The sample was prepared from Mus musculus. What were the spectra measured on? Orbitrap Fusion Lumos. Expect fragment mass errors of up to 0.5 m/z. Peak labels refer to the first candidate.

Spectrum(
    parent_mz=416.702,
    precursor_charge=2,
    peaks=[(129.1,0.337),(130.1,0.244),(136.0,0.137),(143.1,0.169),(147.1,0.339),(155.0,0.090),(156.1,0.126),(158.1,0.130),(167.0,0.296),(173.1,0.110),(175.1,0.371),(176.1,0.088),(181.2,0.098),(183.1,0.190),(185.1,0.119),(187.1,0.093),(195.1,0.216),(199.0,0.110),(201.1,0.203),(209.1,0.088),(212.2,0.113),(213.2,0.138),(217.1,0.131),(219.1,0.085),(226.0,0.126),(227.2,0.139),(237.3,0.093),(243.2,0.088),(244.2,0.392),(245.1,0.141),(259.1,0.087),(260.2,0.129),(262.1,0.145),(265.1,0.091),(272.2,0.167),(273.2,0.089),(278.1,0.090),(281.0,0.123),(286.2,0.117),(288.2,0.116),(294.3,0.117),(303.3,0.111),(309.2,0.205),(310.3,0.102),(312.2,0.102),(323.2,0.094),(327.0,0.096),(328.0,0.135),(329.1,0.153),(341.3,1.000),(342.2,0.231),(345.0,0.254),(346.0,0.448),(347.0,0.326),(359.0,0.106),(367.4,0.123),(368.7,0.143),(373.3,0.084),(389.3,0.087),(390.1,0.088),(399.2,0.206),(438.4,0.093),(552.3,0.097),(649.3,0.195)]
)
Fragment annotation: 147.1 -> y1 +K | 244.2 -> y2 +P | 341.3 -> y3 +P | 438.4 -> y4 +P | 129.1 -> y1-H2O | 143.1 -> a2
First choice: IGGS[Phospho]PPPK, probability 0.85
Elemental formula: C34H58N9O13P
Theoretical neutral mass: 831.3892 Da
Explained intensity: 22%
Backbone bonds with an ion: 4 of 7
Protein: Microtubule-associated protein 10 (Map10, Q8BJS7)
Residues: 446-453
Protein's organism: Mus musculus